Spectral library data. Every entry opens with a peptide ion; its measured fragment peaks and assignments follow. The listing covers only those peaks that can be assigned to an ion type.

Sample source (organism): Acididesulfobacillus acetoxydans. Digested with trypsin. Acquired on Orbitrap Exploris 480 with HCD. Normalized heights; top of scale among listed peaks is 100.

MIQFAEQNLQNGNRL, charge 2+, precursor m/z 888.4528
* (101.071, 64) immonium Q
* (104.054, 9) immonium M
* (120.081, 5) immonium F
* (201.089, 11) int AE
* (217.138, 100) a2+
* (242.152, 17) int IQ
* (245.133, 42) b2+
* (248.141, 17) int QF-CO
* (276.137, 18) int QF
* (288.205, 9) y2+
* (373.192, 92) b3+
* (389.220, 8) int IQF
* (402.248, 12) y3+
* (459.270, 36) y4+
* (476.221, 8) int QFAE
* (492.269, 7) a4+
* (520.265, 22) b4+
* (556.288, 8) y5-NH3+
* (573.315, 70) y5+
* (591.299, 16) b5+
* (684.342, 14) y6-NH3+
* (692.346, 4) a6+
* (701.376, 66) y6+
* (720.340, 11) b6+
* (757.383, 26) y13-H2O++
* (757.887, 37) y13-H2O++ M+1
* (766.382, 6) y13++
* (797.426, 6) y7-NH3+
* (814.460, 33) y7+
* (911.475, 7) y8-NH3+
* (928.503, 60) y8+
* (1039.537, 20) y9-NH3+
* (1056.563, 69) y9+
* (1075.524, 8) b9+
* (1168.578, 18) y10-NH3+
* (1185.605, 91) y10+
* (1239.623, 19) y11-NH3+
* (1256.640, 96) y11+
* (1386.676, 19) y12-NH3+
* (1403.717, 83) y12+
* (1404.714, 83) y12+ M+1
* (1514.733, 11) y13-NH3+
* (1515.746, 12) y13-NH3+ M+1
* (1531.763, 25) y13+
* (1532.771, 28) y13+ M+1
Est. probability: 0.99

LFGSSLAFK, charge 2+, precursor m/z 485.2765
* (120.081, 67) immonium F
* (129.103, 6) y1-H2O+
* (130.087, 2) y1-NH3+
* (147.114, 7) y1+
* (205.098, 2) int FG
* (214.084, 2) int GSS-H2O
* (232.094, 2) int GSS
* (233.166, 61) a2+
* (254.152, 1) int SLA-H2O
* (261.161, 10) b2+
* (272.165, 2) int SLA
* (276.173, 2) y2-H2O+
* (294.183, 17) y2+
* (345.179, 3) int GSSL
* (365.221, 11) y3+
* (419.729, 2) y8-H2O++
* (428.736, 1) y8++
* (474.237, 1) b5-H2O+
* (478.310, 4) y4+
* (565.333, 5) y5+
* (652.370, 8) y6+
* (691.379, 4) y7-H2O+
* (692.365, 1) y7-NH3+
* (709.391, 100) y7+
* (856.461, 40) y8+
Est. probability: 0.99

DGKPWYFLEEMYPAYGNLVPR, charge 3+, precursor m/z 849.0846
* (102.056, 8) immonium E
* (104.053, 11) immonium M
* (120.082, 5) immonium F
* (136.076, 43) immonium Y
* (141.103, 6) int PA-CO
* (169.098, 11) int PA
* (175.120, 4) y1+
* (186.125, 3) y3++
* (243.136, 3) int LE
* (259.094, 5) int EE
* (272.173, 15) y2+
* (283.142, 2) b3-H2O+
* (284.141, 4) int PW
* (301.151, 3) b3+
* (332.164, 3) int YPA
* (371.244, 7) y3+
* (447.207, 4) int PWY
* (493.776, 24) y9++
* (575.308, 3) y10++
* (598.366, 4) y5+
* (616.312, 3) int PAYGNL
* (633.305, 5) b10++
* (655.392, 22) y6+
* (707.358, 3) int PWYFL
* (747.349, 8) b6+
* (818.454, 24) y7+
* (836.405, 4) int PWYFLE
* (889.491, 21) y8+
* (894.413, 8) b7+
* (986.547, 100) y9+
* (989.494, 3) b8-H2O+
* (1007.500, 8) b8+
* (1136.549, 9) b9+
* (1149.609, 10) y10+
* (1265.601, 13) b10+
* (1280.653, 4) y11+
* (1396.631, 8) b11+
* (1397.643, 10) b11+ M+1
* (1559.689, 4) b12+
Est. probability: 0.99